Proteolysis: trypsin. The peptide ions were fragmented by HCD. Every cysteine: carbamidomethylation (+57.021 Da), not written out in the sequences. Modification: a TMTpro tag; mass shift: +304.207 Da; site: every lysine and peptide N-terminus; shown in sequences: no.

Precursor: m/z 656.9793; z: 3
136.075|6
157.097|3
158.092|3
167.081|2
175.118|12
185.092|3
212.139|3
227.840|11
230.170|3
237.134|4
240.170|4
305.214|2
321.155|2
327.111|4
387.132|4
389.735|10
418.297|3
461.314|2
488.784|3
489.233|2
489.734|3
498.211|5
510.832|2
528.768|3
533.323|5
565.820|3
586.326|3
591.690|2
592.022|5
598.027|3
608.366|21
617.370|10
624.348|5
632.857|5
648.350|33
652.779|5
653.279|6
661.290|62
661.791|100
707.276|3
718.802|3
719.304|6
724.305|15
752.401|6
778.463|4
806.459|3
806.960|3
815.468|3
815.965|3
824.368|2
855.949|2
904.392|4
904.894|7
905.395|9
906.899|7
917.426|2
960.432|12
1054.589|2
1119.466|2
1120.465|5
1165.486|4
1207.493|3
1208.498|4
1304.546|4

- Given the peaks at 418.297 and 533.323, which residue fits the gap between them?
  The spacing of 115.026 matches aspartate (D), whose residue mass is 115.027.

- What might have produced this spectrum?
  LDDPSCPRPECYR
How sure: 0.99
Not ruled out: none

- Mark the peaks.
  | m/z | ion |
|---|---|
| 136.075 | immonium Y |
| 158.092 | y1-NH3 |
| 175.118 | y1 |
| 305.214 | cleaved tag |
| 321.155 | y2-NH3 |
| 387.132 | internal PEC |
| 418.297 | b1 |
| 489.233 | y7 2+ |
| 498.211 | y3 |
| 533.323 | b2 |
| 648.350 | b3 |
| 652.779 | y10-NH3 2+ |
| 653.279 | y10-NH3 2+ 13C |
| 661.290 | y10 2+ |
| 661.791 | y10 2+ 13C |
| 707.276 | y5-NH3 |
| 718.802 | y11 2+ |
| 719.304 | y11 2+ 13C |
| 724.305 | y5 |
| 960.432 | y7-NH3 |
| 1120.465 | y8-NH3 |
| 1207.493 | y9-NH3 |
| 1208.498 | y9-NH3 13C |
| 1304.546 | y10-NH3 |

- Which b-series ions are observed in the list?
  b1, b2 and b3.